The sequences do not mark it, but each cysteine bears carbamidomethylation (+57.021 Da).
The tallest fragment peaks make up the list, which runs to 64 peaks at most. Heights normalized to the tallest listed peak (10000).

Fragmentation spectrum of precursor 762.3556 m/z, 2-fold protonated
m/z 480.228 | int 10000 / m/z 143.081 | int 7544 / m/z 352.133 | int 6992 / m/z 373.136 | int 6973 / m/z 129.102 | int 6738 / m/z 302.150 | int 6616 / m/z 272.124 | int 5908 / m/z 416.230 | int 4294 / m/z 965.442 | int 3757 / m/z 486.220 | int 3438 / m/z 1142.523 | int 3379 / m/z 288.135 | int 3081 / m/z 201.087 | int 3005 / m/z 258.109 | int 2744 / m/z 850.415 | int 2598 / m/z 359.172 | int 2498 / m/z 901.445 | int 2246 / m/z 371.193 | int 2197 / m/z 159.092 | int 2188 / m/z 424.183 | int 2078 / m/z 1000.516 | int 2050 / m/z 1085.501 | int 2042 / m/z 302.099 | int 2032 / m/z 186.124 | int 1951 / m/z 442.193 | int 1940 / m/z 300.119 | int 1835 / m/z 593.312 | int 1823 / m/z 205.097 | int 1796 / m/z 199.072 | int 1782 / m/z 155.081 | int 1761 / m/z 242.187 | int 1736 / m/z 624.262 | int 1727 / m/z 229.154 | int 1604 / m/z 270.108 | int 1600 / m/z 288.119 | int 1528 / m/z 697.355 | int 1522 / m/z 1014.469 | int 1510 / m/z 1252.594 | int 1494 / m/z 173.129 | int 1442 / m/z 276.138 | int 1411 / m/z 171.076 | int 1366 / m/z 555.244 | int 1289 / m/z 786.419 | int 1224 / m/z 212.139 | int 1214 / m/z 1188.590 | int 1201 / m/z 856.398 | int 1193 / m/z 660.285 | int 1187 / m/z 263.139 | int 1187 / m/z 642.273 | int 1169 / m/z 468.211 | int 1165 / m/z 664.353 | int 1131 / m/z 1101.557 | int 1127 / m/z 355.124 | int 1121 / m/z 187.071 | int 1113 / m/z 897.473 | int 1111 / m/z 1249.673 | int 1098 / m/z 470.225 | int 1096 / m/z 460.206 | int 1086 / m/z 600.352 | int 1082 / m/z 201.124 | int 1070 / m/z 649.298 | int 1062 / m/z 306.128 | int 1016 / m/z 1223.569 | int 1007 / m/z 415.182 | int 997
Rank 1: AAESTVDGEAIKM(+15.99)W
Probability correct: 99%
Elemental formula: C65H102N16O24S | Precursor error: -0.5 ppm | Bond coverage: 10 of 13 | Protein match: Tetratricopeptide SHNi-TPR domain-containing protein (nasp-2, O17687) | Residues: 361-374 | Species: Caenorhabditis elegans
Peaks accounted for:
b2	143.081
imm. W	159.092
y1	205.097
int. GEA	258.109
int. AES-H2O	270.108
b3	272.124
int. AES	288.119
y2-CH4SO	288.135
int. DGE	302.099
y2	352.133
int. GEAI	371.193
int. DGEA	373.136
y3-CH4SO	416.230
b5-H2O	442.193
b5	460.206
y3	480.228
y4	593.312
y5-CH4SO	600.352
y5	664.353
y7-CH4SO	786.419
y7	850.415
y8-CH4SO	901.445
y8	965.442
y9-CH4SO	1000.516
y10-CH4SO	1101.557
y11-CH4SO	1188.590
y11	1252.594

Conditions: Species sampled: Caenorhabditis elegans. Recorded for this sample: strain: syp-4::ha(ie29); gfp::cosa-1(meIs8); genotype: HA-tagged SYP-4, GFP-tagged COSA-1; material: meiotic nuclei from germline; time: young adult (48 hours after L1); medium: peptone-enriched nematode growth medium with E. coli OP50; treatment: bait: anti-HA antibody (SYP-4::HA); extract: anti-HA immunoprecipitation, in-gel digestion. Cleavage enzyme: chymotrypsin.